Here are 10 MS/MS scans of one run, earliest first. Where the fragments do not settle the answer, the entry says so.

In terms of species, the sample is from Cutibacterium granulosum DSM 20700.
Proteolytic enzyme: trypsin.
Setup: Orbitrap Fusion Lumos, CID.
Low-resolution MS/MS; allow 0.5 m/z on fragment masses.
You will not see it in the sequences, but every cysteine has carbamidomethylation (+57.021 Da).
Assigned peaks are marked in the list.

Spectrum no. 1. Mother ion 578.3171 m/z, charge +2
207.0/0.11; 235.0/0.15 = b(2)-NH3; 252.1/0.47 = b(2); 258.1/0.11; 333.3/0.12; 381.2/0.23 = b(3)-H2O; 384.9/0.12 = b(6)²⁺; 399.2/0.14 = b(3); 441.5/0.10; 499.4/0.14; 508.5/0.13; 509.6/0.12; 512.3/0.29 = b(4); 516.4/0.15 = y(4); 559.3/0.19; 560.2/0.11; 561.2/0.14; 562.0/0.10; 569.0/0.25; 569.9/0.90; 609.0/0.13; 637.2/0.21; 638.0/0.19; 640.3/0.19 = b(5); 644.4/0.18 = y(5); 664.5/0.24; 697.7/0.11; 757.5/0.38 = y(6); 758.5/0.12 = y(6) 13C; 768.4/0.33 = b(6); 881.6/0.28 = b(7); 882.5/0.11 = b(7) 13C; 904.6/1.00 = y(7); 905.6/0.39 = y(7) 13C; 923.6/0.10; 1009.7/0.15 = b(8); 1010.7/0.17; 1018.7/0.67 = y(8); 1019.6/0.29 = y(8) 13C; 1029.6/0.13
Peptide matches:
  HNFLQQLQK - 0.99
Modifications: none | Chemical formula: C52H82N16O14 | Bonds covered: 8 of 8 | Order taken from the database: none

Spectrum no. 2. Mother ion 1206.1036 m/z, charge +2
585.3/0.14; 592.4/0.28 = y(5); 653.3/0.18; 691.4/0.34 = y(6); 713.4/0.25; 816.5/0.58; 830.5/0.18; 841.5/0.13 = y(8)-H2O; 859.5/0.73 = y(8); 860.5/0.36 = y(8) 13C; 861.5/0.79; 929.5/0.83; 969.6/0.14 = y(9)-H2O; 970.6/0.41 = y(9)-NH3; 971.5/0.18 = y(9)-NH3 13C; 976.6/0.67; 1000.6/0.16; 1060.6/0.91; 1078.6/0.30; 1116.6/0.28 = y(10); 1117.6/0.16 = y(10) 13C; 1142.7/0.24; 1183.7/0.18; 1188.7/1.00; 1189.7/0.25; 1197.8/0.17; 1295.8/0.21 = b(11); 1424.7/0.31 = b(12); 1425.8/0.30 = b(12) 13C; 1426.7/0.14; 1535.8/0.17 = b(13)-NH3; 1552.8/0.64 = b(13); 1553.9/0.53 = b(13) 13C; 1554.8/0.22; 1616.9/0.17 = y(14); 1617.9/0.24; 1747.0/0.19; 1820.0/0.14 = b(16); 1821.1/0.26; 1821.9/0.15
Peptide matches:
  LGGFYKENCLLEQPAVSDDKK - 0.90
Modifications: only the fixed ones | Chemical formula: C106H167N27O35S | Bonds covered: 6 of 20 | Order taken from the database: L1-E7, N8-L11, P14-A15, S17-K21

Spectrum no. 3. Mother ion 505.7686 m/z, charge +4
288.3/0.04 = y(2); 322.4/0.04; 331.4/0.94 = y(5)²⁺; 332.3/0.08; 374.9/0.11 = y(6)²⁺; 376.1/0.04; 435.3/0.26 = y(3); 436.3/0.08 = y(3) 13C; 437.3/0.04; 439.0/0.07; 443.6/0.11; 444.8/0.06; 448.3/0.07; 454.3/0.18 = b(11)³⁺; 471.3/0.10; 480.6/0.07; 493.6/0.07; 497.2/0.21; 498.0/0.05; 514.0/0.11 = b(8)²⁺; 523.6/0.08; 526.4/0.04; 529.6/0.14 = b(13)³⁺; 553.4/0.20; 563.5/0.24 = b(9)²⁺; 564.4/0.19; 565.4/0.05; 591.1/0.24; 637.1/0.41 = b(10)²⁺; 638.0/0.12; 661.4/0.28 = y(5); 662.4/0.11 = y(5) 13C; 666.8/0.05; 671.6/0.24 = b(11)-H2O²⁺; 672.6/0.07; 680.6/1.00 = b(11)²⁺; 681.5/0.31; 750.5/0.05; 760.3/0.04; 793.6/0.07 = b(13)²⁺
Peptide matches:
  KQYPHMQIVFSPEFLR - 0.90
Modifications: none | Chemical formula: C95H142N24O23S | Bonds covered: 6 of 15 | Order taken from the database: K1-I8, P12-E13, L15-R16

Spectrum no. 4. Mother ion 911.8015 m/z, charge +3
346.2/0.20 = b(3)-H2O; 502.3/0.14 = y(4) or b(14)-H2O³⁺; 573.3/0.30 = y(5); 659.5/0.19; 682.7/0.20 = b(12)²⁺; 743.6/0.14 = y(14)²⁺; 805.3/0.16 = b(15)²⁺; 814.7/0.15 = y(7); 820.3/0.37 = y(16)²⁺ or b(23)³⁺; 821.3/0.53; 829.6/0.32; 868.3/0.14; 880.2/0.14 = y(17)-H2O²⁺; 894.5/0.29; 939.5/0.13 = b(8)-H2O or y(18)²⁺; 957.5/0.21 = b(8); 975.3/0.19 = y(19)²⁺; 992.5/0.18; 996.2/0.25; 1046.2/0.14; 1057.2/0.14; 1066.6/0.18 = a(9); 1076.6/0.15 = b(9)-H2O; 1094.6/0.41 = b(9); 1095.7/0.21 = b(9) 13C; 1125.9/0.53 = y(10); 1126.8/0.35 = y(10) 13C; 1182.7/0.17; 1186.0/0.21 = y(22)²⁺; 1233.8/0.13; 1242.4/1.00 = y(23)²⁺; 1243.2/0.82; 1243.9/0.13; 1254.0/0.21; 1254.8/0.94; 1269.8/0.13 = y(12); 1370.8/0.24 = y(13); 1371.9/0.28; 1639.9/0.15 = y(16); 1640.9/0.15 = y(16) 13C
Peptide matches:
  HIIEEYATHPGDTGSPDVQIALLTR - 0.99
Modifications: none | Chemical formula: C120H189N33O40 | Bonds covered: 11 of 24 | Order taken from the database: H1-I2, E4-Y6, A7-T8, P10-G11, G14-S15, P16-V18, Q19-I20, A21-R25

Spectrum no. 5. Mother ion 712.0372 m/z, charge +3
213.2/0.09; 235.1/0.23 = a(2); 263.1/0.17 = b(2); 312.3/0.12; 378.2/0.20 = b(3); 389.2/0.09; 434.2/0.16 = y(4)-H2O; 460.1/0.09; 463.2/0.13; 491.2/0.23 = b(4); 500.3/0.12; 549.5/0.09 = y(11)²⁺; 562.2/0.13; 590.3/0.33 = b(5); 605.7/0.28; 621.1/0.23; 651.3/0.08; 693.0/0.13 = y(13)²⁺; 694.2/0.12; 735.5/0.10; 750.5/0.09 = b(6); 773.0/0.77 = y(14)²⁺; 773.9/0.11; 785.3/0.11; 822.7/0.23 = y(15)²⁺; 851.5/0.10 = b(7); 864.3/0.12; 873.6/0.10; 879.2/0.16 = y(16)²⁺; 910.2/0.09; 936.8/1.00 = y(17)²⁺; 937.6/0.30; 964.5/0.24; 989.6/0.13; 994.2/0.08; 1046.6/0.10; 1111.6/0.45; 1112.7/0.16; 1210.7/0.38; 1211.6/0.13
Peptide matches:
  YVDLVCTWGPALLGHAHPK - 0.90
Modifications: only the fixed ones | Chemical formula: C99H148N26O25S | Bonds covered: 7 of 18 | Order taken from the database: Y1-V2, G9-K19

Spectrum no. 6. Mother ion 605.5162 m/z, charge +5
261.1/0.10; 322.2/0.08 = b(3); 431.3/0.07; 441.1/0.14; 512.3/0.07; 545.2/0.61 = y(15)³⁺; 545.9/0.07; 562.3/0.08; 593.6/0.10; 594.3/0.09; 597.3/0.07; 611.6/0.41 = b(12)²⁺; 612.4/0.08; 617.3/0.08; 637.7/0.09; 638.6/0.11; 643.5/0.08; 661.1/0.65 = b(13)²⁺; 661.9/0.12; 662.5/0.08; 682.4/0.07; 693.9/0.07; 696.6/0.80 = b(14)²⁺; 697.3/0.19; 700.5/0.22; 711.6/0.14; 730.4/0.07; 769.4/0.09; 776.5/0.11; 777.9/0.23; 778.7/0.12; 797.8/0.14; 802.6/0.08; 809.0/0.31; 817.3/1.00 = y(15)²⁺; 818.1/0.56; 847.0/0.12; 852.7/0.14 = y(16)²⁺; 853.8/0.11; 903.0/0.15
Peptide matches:
  AHLAEHPHTGAVVAPNFGIGAVLMMHFAK - 0.90
Modifications: none | Chemical formula: C138H211N39O34S2 | Bonds covered: 4 of 28 | Order taken from the database: A1-L3, A4-V12, P15-K29

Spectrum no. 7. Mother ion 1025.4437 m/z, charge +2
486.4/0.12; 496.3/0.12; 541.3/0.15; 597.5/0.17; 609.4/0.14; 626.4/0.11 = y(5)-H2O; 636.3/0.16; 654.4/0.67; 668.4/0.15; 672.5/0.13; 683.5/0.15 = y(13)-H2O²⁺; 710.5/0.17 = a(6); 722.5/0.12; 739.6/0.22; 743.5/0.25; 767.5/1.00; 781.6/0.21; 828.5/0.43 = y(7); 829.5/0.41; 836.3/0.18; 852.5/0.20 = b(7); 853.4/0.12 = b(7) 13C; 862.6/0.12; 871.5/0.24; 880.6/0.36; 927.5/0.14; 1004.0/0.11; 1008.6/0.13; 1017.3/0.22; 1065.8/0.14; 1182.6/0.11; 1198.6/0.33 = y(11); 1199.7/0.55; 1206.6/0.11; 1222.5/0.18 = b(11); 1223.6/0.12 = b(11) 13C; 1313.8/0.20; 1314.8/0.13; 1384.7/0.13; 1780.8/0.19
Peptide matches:
  MFCDIANPDGTPSWADPR - 0.60

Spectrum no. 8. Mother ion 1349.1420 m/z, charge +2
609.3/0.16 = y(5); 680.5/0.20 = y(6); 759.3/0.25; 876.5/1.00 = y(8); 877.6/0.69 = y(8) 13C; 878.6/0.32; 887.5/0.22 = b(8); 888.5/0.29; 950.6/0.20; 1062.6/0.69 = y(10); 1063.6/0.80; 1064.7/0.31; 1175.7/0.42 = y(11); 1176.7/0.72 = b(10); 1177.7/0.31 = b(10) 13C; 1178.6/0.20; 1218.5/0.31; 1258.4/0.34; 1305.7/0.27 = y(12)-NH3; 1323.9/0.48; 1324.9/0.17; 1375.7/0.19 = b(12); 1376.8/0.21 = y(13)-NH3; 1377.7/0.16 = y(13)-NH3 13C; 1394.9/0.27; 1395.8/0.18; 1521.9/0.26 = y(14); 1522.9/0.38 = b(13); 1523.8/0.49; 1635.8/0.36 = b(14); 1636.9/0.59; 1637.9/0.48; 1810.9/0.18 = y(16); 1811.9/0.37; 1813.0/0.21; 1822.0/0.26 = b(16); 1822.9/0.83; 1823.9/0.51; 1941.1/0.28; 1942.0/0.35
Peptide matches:
  ALSDYAHECEQAFLGEPVASFVTR - 0.90
Modifications: only the fixed ones | Chemical formula: C119H177N31O39S | Bonds covered: 8 of 23 | Order taken from the database: A1-E8, C9-E10, Q11-A12, G15-E16, P17-V18, S20-R24

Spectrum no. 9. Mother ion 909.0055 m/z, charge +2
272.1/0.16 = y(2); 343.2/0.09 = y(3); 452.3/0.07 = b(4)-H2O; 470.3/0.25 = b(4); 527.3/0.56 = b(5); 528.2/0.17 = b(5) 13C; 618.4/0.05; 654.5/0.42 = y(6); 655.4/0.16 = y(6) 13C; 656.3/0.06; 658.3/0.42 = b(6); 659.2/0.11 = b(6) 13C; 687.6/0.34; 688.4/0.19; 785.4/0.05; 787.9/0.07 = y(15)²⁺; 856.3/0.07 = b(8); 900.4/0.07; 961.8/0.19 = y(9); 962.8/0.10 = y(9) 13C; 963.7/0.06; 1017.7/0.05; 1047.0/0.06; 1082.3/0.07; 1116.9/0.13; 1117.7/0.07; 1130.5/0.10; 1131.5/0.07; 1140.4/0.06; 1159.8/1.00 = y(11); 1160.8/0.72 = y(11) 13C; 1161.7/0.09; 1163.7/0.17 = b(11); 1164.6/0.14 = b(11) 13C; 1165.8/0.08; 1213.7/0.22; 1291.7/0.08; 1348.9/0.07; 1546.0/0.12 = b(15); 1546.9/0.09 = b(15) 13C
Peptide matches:
  (+42.01)-TVNLGMPTPPIPTLAPR - 0.99
Modifications: acetylation on the N-terminus | Chemical formula: C82H137N21O23S | Bonds covered: 8 of 16 | Order taken from the database: T1-V2, N3-L4, P7-T8, P9-I11, P12-L14, P16-R17

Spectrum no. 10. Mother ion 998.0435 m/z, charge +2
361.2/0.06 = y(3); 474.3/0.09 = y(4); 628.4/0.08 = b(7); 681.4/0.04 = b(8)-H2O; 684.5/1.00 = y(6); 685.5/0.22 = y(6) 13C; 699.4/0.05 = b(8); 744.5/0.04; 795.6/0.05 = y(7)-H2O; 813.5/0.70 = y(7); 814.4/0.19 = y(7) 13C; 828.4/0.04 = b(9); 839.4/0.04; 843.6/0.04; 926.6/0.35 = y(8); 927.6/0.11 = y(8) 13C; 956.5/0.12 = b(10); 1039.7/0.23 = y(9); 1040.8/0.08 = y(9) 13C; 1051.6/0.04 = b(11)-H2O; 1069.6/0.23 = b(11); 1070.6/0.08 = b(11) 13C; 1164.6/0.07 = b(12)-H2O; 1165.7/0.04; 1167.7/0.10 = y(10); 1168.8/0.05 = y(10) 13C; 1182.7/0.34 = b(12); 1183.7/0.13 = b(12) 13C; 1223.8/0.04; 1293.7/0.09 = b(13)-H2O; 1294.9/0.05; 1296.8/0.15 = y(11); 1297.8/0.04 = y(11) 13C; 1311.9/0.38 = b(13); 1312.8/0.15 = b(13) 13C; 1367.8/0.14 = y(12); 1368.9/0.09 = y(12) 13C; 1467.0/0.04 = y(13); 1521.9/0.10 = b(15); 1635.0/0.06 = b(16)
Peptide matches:
  LGSAAEVAEQLIEPILADR - 0.99
Modifications: none | Chemical formula: C87H147N23O30 | Bonds covered: 10 of 18 | Order taken from the database: L1-E6, P14-I15, A17-R19